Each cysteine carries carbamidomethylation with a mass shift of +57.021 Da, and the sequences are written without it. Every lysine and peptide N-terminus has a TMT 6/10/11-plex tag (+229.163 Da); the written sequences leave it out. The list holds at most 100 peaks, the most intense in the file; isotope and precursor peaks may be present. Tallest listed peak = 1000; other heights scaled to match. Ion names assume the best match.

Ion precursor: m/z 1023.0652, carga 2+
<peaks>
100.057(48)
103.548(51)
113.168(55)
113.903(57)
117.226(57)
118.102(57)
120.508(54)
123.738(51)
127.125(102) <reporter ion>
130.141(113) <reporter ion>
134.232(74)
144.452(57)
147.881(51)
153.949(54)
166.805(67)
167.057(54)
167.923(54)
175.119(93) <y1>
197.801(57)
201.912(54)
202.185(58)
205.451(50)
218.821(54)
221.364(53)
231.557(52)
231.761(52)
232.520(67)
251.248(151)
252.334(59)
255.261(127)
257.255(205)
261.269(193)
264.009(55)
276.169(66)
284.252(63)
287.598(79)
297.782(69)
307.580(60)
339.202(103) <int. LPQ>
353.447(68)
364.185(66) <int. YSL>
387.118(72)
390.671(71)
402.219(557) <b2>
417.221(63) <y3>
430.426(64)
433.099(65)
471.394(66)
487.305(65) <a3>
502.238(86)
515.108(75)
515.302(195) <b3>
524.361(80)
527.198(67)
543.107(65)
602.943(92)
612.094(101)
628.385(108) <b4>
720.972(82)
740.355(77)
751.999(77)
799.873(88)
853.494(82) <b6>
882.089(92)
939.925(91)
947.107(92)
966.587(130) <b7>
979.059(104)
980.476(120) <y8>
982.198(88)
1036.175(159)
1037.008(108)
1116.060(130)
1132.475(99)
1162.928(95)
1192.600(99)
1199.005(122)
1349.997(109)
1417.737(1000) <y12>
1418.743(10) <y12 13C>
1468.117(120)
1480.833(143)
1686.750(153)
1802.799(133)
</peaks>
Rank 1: GDILPQLVYSLAEQNR
Match confidence: near certain, 99%
Calculated mass: 2044.1156 Da
Error: +0.1 ppm
Intensity explained: 33%
Bond coverage: 8 of 15
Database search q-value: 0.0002
Protein match: Sperm-associated antigen 6 (MGAL_10B072896, A0A8B6GL71)
Precursor neutral mass: 2044.116 Da
Order not fixed by the main ion series: G1-D2, P5-Q6, Y9-E13, Q14-N15

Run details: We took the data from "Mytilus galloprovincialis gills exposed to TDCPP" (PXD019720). The sample is from Mytilus galloprovincialis. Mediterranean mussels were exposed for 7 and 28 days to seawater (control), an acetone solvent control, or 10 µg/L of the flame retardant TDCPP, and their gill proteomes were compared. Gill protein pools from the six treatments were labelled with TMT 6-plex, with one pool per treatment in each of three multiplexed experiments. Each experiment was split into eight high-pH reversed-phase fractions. Experimental condition: run type: fraction series; material: gills; mixed conditions: control, solvent control (acetone) and TDCPP 10 µg/L at 7 and 28 days; extract: high pH reversed-phase peptide fraction; fraction: fraction 6. Proteins were digested with trypsin. Acquisition instrument: LTQ Orbitrap Elite.